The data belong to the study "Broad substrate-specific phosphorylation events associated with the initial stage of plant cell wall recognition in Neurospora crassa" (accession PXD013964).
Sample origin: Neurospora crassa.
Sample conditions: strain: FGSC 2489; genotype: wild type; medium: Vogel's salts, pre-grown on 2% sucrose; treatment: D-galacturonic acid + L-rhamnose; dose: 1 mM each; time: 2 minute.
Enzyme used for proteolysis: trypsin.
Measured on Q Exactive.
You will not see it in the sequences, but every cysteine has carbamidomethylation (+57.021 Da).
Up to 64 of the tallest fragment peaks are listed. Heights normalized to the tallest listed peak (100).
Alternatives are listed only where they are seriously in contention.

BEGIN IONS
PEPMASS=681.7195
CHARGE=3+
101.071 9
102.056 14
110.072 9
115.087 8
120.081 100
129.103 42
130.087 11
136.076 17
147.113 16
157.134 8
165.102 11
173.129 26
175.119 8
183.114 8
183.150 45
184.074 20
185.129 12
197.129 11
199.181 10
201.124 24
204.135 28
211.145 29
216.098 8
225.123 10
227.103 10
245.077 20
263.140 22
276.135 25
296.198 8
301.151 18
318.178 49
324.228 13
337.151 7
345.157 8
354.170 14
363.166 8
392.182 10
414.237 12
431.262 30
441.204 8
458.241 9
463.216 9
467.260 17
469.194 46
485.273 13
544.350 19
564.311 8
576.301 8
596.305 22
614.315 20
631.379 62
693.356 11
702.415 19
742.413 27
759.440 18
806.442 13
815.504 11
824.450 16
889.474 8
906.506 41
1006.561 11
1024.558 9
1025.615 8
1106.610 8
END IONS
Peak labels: 147.113 y1 +K, 204.135 y2 +G, 318.178 y3 +N, 431.262 y4 +L, 544.350 y5 +L, 631.379 y6 +S, 759.440 y7 +Q, 906.506 y8 +F, 485.273 b4, 614.315 b5 +E, 824.450 b7 +PI, 129.103 y1-18, 130.087 y1-17, 301.151 y3-17, 414.237 y4-17, 742.413 y7-17, 889.474 y8-17, 467.260 b4-18, 596.305 b5-18, 693.356 b6-18, 806.442 b7-18, 1006.561 b9-18, 102.056 a1, 216.098 a2, 173.129 int(LS-28), 183.114 int(LS-18), 183.150 int(PI-28), 201.124 int(LS), 211.145 int(PI), 227.103 int(EP), 276.135 int(FQ), 324.228 int(PIL), 345.157 int(FQS-18), 363.166 int(FQS), 101.071 imm(Q), 120.081 imm(F)
Proposed peptides:
1. ENKLEPILSIFQSLLNGK (0.99)
Calculated mass: 2042.1412 Da
Precursor error: -2.2 ppm
Cleavages seen: 11 of 17
Species: Neurospora crassa
Residues the ladder does not order: E1-L4, P6-I7, L8-I10